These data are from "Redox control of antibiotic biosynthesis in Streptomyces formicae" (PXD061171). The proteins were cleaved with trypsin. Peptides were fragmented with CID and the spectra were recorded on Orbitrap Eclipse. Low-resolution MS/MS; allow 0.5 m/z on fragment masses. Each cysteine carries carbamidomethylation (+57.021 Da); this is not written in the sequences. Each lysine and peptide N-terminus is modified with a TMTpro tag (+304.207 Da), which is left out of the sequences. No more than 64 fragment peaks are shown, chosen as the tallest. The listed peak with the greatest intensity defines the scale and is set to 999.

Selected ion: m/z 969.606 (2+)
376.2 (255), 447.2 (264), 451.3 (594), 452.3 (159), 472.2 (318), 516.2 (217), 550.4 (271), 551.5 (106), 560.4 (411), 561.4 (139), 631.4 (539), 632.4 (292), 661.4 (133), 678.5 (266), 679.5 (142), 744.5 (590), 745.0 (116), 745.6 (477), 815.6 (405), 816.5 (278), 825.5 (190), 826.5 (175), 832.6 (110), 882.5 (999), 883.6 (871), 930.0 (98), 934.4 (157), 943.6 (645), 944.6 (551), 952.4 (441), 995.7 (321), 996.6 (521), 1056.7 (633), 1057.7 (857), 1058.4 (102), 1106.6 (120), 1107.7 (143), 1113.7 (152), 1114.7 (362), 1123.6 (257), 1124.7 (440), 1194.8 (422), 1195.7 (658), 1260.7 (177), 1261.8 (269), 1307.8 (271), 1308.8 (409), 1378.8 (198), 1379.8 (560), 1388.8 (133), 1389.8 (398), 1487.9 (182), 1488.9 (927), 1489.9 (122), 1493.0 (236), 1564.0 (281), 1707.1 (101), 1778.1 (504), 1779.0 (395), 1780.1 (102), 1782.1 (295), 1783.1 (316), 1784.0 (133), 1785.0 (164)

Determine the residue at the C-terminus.
Lysine [K].

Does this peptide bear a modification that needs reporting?
No, none to report.

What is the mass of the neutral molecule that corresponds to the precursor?
Using (m/z − 1.00728) × 2, the mass is 1937.197 Da.

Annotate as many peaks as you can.
376.2: b1, 447.2: b2, 451.3: y1, 452.3: y1 iso1, 550.4: y2, 551.5: y2 iso1, 560.4: b3, 561.4: b3 iso1, 631.4: b4, 632.4: b4 iso1, 661.4: y3-NH3, 678.5: y3, 679.5: y3 iso1, 744.5: b5, 815.6: b6, 825.5: y4, 882.5: y5, 943.6: b7, 995.7: y6, 1056.7: b8, 1106.6: y7-NH3, 1113.7: b9, 1123.6: y7, 1194.8: y8, 1260.7: b10, 1307.8: y9, 1378.8: y10, 1388.8: b11, 1487.9: b12

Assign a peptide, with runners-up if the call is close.
1. AALALAQLGFQVK, probability 99%

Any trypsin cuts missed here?
Zero.

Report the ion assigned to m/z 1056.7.
You are looking at b8 at m/z 1056.7, which corresponds to the first 8 residues (AALALAQL), charge 1+.

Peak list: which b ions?
b1, b2, b3, b4, b5, b6, b7, b8, b9, b10, b11 and b12.